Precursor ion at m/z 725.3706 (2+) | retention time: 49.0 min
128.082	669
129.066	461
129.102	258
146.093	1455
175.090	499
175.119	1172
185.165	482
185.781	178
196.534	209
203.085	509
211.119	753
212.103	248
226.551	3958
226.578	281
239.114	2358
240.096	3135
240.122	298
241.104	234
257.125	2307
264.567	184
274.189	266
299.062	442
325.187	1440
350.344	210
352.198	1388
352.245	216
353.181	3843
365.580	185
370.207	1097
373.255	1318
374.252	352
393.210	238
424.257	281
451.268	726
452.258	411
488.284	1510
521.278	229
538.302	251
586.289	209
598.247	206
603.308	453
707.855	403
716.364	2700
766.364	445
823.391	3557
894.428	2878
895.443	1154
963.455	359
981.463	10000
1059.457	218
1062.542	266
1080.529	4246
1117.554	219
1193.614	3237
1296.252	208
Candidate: QQLVSAGYDDVVR [0.99]
Modified residues: none; Chemical formula: C62H100N18O22; Theoretical neutral mass: 1448.7260 Da; Mass error: +0.5 ppm; Cleavages seen: 11 of 12; Source protein: Uncharacterized protein (FOMPIDRAFT_1021091, S8ESN2); Neutral mass: 1448.727 Da; Order not shown by the fragments: none
Ions assigned: [(129.066, "internal AG"), (175.119, "y(1)"), (239.114, "b(2)-H2O"), (240.096, "b(2)-NH3"), (257.125, "b(2)"), (274.189, "y(2)"), (352.198, "b(3)-H2O"), (353.181, "b(3)-NH3"), (370.207, "b(3)"), (373.255, "y(3)"), (451.268, "b(4)-H2O"), (488.284, "y(4)"), (538.302, "b(5)-H2O"), (586.289, "y(5)-NH3"), (603.308, "y(5)"), (716.364, "prec-H2O^2"), (766.364, "y(6)"), (823.391, "y(7)"), (894.428, "y(8)"), (963.455, "y(9)-H2O"), (981.463, "y(9)"), (1080.529, "y(10)"), (1193.614, "y(11)")]

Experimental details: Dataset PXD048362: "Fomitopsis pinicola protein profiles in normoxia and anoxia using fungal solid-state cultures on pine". The sample under study is from Fomitopsis pinicola. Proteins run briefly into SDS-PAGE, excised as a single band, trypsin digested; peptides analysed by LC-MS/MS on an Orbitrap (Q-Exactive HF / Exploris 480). The proteins were cleaved with trypsin. The spectra were recorded on Orbitrap Exploris 480.